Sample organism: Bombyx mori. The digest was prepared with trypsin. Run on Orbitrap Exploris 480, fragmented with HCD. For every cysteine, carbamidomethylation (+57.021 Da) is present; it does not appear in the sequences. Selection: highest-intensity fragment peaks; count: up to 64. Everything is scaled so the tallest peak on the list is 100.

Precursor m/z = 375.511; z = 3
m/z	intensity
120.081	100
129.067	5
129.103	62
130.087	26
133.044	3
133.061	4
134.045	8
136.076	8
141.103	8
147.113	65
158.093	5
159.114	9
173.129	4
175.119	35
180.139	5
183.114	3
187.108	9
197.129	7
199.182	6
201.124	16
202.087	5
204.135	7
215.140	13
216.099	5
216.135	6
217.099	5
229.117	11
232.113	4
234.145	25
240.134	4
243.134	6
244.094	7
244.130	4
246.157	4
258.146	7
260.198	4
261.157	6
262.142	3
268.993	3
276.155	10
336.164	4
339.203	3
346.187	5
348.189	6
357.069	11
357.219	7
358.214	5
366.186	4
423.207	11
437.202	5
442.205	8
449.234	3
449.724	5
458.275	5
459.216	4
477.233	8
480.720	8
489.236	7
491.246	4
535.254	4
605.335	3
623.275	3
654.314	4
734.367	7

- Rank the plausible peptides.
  {"FNEEKENSK": "99%"}

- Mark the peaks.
  120.08 Imm-F, 129.10 y1-H2O, 130.09 y1-NH3, 147.11 y1, 216.10 int(NE-CO), 216.14 y2-H2O, 234.15 y2, 240.13 int(EK-H2O), 244.09 int(NE), 258.15 int(EK), 348.19 y3, 423.21 y7-H2O++, 459.22 y4-H2O, 477.23 y4, 480.72 y8-NH3++, 489.24 y8++, 605.34 y5, 734.37 y6

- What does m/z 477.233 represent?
  m/z 477.233 represents y4, namely the last 4 residues (ENSK), charge 1+.

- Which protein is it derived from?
  Chromo domain-containing protein (101740470, U3U9V0), residues 128 to 136.

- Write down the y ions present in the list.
  y1, y2, y3, y4, y5, y6 and y8.